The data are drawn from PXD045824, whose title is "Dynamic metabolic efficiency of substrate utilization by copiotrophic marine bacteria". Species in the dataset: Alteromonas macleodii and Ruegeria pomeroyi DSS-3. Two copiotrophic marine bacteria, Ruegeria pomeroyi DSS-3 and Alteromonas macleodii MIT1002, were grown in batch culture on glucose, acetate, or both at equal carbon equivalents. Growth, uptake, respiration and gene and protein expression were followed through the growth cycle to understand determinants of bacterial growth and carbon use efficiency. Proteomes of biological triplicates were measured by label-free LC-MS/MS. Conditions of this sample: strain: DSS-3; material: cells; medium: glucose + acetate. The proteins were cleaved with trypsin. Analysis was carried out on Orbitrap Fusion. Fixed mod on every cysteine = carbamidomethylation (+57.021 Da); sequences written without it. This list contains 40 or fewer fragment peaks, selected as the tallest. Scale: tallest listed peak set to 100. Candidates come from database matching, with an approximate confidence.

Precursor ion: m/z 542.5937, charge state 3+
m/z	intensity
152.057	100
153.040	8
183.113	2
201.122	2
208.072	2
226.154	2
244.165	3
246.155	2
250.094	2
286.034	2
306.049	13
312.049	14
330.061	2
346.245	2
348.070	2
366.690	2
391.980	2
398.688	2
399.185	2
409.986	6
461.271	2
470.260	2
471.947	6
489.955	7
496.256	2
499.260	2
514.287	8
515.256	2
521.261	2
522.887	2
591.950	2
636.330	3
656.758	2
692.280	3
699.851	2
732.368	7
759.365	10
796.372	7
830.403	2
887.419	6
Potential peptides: {"ELRDSTGAGMM(+15.99)DAKK": "about even", "ELRDSTGAGM(+15.99)MDAKK": "less likely"}
Same sequence; the site is what is uncertain.
Labelled peaks under the best match: 346.245 -> y3 +AKK, 461.271 -> y4 +D, 796.372 -> y7 +GMM(+15.99), 398.688 -> y7^2, 759.365 -> b7, 830.403 -> b8 +A, 887.419 -> b9 +G, 732.368 -> y7-CH4SO, 366.690 -> y7-CH4SO^2, 496.256 -> b4-H2O, 521.261 -> p-CH4SO^3